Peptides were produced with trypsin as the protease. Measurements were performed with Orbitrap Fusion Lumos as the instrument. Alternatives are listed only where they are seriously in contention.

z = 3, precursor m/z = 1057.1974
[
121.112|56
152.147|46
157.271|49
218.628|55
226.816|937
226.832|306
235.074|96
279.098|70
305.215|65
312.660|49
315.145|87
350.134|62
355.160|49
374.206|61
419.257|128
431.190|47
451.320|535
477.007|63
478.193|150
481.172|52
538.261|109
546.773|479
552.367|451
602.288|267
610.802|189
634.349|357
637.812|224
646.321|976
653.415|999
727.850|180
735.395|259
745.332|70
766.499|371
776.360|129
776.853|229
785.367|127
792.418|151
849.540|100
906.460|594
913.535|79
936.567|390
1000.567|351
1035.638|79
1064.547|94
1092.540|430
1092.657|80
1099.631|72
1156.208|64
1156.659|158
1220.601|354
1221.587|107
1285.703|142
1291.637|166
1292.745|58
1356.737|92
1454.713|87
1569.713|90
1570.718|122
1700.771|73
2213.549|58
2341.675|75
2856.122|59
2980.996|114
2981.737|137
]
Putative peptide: (+304.21)-NSQTGNWQAYDMIAEGVSM(+15.99)ITTK(+304.21) - 0.99
Mods: a TMTpro tag on the N-terminus, oxidation on M19 and a TMTpro tag on K23
Formula: C124[13C]14H219N31[15N]4O45S2
Calculated mass: 3168.5717 Da
Precursor error: -0.4 ppm
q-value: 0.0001
Assignments: int SM(+15.99) = 235.074, int YD = 279.098, cleaved tag = 305.215, int WQ = 315.145, int AYD = 350.134, b1 = 419.257, y1 = 451.320, int QAYD = 478.193, int AYDM = 481.172, y2 = 552.367, b3 = 634.349, y3 = 653.415, b4 = 735.395, y4 = 766.499, b5 = 792.418, y5-64 = 849.540, b6 = 906.460, y5 = 913.535, y6-64 = 936.567, y6 = 1000.567, y7-64 = 1035.638, a7 = 1064.547, b7 = 1092.540, y8-64 = 1092.657, y7 = 1099.631, y8 = 1156.659, b8 = 1220.601, y9 = 1285.703, b9 = 1291.637, y10-64 = 1292.745, y10 = 1356.737, b11 = 1569.713, b11 M+1 = 1570.718, b12 = 1700.771